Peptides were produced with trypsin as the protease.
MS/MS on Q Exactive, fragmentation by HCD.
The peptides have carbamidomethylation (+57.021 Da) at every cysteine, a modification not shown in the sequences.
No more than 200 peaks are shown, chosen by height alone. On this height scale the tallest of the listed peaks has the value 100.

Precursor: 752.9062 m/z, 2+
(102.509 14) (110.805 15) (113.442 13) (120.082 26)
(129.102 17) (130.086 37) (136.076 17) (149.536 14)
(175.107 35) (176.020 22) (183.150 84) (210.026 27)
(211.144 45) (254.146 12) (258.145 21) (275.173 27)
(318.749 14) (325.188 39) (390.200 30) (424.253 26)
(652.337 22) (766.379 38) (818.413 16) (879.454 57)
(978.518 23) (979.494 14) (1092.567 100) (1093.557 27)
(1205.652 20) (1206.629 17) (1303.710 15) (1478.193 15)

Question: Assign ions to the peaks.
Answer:
y9+	1092.567
PI-CO internal	183.150
y7+	879.454
PI internal	211.144
PIN internal	325.188
y6+	766.379
y1-NH3+	130.086
a2+	175.107
y3+	390.200
y2+	275.173
PINV internal	424.253
y8+	978.518
y5+	652.337
y2-NH3+	258.145
y10+	1205.652
Y immonium	136.076
y1-H2O+	129.102

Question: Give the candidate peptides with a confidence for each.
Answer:
  TTPINVINYVDQK, probability 99%

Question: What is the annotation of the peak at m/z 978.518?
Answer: The ion y8+ accounts for m/z 978.518: the last 8 residues (VINYVDQK), charge 1+.

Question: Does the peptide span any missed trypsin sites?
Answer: Missed sites: 0.